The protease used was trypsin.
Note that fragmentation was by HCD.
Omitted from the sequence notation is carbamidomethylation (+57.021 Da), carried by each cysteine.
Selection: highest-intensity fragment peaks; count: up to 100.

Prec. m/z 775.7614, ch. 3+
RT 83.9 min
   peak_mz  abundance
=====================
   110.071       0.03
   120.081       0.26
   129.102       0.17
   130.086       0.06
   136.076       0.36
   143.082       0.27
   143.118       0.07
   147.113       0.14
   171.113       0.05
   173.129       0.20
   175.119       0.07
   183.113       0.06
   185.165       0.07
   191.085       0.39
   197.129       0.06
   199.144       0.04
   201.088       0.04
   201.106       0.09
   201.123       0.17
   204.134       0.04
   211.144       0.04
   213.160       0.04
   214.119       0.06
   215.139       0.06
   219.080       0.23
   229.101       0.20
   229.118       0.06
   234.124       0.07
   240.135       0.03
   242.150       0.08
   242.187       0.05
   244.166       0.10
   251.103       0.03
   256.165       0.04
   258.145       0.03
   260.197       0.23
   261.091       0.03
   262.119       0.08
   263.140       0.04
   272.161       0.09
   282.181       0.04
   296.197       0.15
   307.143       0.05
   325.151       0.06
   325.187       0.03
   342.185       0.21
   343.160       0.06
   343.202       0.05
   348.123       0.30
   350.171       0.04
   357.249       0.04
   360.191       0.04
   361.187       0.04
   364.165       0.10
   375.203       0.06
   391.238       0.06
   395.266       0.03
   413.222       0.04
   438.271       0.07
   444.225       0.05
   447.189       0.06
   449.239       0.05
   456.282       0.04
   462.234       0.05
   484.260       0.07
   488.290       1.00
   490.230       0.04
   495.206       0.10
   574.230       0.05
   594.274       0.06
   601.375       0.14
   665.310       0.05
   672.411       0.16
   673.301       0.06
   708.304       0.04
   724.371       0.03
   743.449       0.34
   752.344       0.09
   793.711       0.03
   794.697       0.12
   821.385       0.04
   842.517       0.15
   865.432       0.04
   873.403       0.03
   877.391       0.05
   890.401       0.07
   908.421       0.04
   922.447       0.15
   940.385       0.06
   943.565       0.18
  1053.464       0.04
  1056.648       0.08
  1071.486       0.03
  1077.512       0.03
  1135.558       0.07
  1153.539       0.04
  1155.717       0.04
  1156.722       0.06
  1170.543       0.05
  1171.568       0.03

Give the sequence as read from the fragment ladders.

The precursor appears at m/z 775.7614 with charge 3+; its neutral mass is 2324.262 Da.

y-ion series, C-terminus onward, starting at 19.018 (water plus a proton):
y1 147.113: +128.095 = K
y2 260.197: +113.084 = L/I
y3 391.238: +131.041 = M
y4 488.290: +97.052 = P
y5 601.375: +113.085 = L/I
y6 672.411: +71.036 = A
y7 743.449: +71.038 = A
y8 842.517: +99.068 = V
y9 943.565: +101.048 = T
y10 1056.648: +113.083 = L/I
y11 1155.717: +99.069 = V
Taking the last y ion from MH+ leaves 1169.55 = a stretch of undetermined residues

From the N-terminus, the b series, with one proton (1.007) as its origin:
b2 219.080: +218.073 = a gap, perhaps A + M(+15.99), or M + S
b3 348.123: +129.043 = E
b4 447.189: +99.066 = V
b6 708.304: +261.115 = a gap, perhaps F + N
b7 821.385: +113.081 = L/I
b8 908.421: +87.036 = S
b9 1071.486: +163.065 = Y
b10 1170.543: +99.057 = V

Combined: (218.073 Da)EV(261.115 Da)LSYVVLTVAALPMLK. These steps give only the mass of each gap. Each L may be isoleucine.

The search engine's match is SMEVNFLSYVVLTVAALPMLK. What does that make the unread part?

SM weighs 218.073, for the gap of 218.073.
NF weighs 261.111, for the gap of 261.115.
Its calculated mass is 2324.252 Da, and the precursor gives 2324.262.

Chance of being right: 99%
Matched peaks: imm. F 120.08; y1-H2O 129.10; y1-NH3 130.09; imm. Y 136.08; internal AA 143.08; internal VA-CO 143.12; y1 147.11; internal VA 171.11; internal LS-CO 173.13; internal LS-H2O 183.11; internal VL-CO 185.17; a2 191.09; internal LT-H2O 197.13; internal VV 199.14; internal PM-CO 201.11; internal LS 201.12; internal LP 211.14; internal VL 213.16; internal VN 214.12; internal LT 215.14; b2 219.08; internal PM 229.10; internal EV 229.12; internal NF-CO 234.12; internal VAA 242.15; y2-H2O 242.19; internal SY 251.10; internal AAL 256.17; y2 260.20; internal ME 261.09; internal NF 262.12; internal YV 263.14; internal TVA 272.16; internal ALP 282.18; internal EVN-H2O 325.15; internal LPM 342.19; internal EVN 343.16; b3 348.12; internal SYV 350.17; internal VNF 361.19; internal NFL 375.20; y3 391.24; internal ALPM 413.22; b4 447.19; internal SYVV 449.24; internal NFLS 462.23; y4 488.29; internal EVNF 490.23; y5 601.38; y6 672.41; b6 708.30; y7 743.45; b7 821.39; y8 842.52; b8-H2O 890.40; b8 908.42; y9 943.57; b9-H2O 1053.46; y10 1056.65; b9 1071.49; y11 1155.72; y11 M+1 1156.72; b10 1170.54